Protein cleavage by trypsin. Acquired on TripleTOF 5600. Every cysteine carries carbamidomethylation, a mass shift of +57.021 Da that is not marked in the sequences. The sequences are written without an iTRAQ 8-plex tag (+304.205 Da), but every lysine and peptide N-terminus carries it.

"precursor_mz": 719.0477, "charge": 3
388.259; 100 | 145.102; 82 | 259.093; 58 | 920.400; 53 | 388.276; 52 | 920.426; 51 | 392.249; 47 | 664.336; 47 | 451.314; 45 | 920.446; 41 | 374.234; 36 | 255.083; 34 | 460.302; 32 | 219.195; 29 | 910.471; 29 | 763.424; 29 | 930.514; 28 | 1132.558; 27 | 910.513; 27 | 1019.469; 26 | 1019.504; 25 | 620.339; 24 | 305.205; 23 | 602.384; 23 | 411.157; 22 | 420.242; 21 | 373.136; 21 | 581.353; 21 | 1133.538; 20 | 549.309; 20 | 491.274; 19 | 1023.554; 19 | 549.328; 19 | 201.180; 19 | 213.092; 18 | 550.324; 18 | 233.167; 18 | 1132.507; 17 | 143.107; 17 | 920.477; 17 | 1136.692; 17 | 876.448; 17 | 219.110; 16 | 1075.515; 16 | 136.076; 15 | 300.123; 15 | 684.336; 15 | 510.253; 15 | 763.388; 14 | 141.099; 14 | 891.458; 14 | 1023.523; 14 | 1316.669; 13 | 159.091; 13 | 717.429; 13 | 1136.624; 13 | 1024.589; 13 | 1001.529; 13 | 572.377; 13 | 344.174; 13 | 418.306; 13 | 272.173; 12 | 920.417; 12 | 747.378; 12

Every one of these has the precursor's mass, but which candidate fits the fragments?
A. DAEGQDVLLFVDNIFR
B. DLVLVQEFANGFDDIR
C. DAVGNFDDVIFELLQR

Answer A: DAEGQDVLLFVDNIFR.

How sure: 0.99
Peak annotations:
ion	m/z
a(1)	392.249
b(1)	420.242
b(2)	491.274
y(4)	549.309
y(5)	664.336
y(6)	763.424
y(7)	910.471
b(6)	920.426
b(7)	1019.504
y(8)	1023.554
b(8)	1132.558
y(9)	1136.624